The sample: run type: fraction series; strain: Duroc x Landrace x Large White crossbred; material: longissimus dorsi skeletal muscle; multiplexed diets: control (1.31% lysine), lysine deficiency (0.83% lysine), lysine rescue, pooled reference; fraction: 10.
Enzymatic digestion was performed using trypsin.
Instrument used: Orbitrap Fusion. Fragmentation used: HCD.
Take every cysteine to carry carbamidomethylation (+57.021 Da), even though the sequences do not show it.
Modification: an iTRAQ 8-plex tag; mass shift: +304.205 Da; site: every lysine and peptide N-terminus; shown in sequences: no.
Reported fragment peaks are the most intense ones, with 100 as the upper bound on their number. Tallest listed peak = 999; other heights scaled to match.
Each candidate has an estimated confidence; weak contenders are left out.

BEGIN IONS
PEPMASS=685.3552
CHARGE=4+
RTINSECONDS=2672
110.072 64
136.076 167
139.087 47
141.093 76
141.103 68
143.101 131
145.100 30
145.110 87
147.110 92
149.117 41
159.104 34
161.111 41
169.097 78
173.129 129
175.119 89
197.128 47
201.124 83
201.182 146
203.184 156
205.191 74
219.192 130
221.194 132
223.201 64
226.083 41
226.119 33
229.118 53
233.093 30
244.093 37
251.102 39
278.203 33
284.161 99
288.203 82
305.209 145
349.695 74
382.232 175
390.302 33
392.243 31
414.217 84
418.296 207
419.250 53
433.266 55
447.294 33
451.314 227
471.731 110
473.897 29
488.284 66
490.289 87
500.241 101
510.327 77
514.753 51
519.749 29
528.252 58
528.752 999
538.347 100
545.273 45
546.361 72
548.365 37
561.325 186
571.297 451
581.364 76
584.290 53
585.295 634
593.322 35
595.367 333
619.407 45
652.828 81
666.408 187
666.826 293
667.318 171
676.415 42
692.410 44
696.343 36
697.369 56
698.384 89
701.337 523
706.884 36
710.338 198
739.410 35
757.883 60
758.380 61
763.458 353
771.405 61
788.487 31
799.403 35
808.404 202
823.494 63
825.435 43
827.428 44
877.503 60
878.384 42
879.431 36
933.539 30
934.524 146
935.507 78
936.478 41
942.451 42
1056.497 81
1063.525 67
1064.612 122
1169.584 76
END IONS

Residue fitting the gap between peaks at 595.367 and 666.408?
The gap is 71.041, which matches alanine (A), residue mass 71.037.

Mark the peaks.
451.314: y1; 538.347: y2; 595.367: y3; 666.408: y4; 763.458: y5; 382.232: y5²⁺; 877.503: y6; 545.273: y18⁴⁺; 419.250: b1; 490.289: b2; 561.325: b3; 698.384: b4; 349.695: b4²⁺; 827.428: b5; 414.217: b5²⁺; 942.451: b6; 471.731: b6²⁺; 500.241: b7²⁺; 1056.497: b8; 528.752: b8²⁺; 1169.584: b9; 585.295: b9²⁺; 666.826: b10²⁺; 710.338: b11²⁺; 519.749: b8-H2O²⁺; 701.337: b11-H2O²⁺; 757.883: b12-H2O²⁺; 808.404: b13-H2O²⁺; 1063.525: b18-H2O²⁺; 141.103: internal PA-CO; 169.097: internal PA; 173.129: internal SL-CO; 201.124: internal SL; 226.083: internal EN-H2O; 226.119: internal PAG; 229.118: internal VE; 233.093: internal YS-H2O; 244.093: internal EN; 251.102: internal YS; 110.072: immonium H; 136.076: immonium Y; 305.209: cleaved tag; 758.380: b12-H2O²⁺+i

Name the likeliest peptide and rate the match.
NAAHEDGGIYSLTVENPAGSK
Reliability: 0.99
Alternatives: none